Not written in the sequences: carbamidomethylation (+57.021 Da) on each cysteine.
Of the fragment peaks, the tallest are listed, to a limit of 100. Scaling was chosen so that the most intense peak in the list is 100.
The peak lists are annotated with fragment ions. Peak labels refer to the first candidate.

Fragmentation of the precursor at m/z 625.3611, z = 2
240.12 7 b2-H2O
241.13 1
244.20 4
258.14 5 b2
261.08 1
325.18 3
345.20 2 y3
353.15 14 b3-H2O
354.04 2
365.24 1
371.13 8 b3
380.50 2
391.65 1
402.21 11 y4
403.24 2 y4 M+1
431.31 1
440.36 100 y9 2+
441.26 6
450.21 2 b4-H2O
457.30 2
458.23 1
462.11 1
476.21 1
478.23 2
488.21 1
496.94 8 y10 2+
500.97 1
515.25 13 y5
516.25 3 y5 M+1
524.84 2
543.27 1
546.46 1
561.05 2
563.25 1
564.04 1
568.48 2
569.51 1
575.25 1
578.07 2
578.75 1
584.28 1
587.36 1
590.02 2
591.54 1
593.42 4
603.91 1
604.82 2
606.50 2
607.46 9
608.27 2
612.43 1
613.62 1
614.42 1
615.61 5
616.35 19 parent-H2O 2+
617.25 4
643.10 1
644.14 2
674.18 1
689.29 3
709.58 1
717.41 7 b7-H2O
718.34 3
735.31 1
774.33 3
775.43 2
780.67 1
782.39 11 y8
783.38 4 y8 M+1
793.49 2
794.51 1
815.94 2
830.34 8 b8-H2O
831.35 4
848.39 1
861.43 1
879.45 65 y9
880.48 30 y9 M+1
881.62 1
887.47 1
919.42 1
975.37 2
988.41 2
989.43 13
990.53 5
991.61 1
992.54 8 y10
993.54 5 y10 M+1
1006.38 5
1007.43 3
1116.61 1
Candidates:
1. EQLPPGILGPTK: probable, 95%
Modified residues: none
Chemical formula: C57H96N14O17
Calculated monoisotopic mass: 1248.7078 Da
Precursor mass error: -0.1 ppm
Backbone bonds with an ion: 6 of 11
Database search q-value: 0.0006
Protein match: Sialidase domain-containing protein (KP509_21G040800, A0A8T2S9J5)
Precursor neutral mass: 1248.708 Da

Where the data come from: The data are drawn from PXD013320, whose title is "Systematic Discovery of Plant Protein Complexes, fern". Sampled organism(s): Ceratopteris richardii. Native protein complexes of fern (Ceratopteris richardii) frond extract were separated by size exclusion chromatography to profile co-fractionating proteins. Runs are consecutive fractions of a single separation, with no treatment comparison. Recorded for this sample: run type: fraction series; material: frond extract; extract: native extract, size exclusion chromatography. Digested with trypsin. Spectra from Orbitrap Fusion. Expect fragment mass errors of up to 0.5 m/z.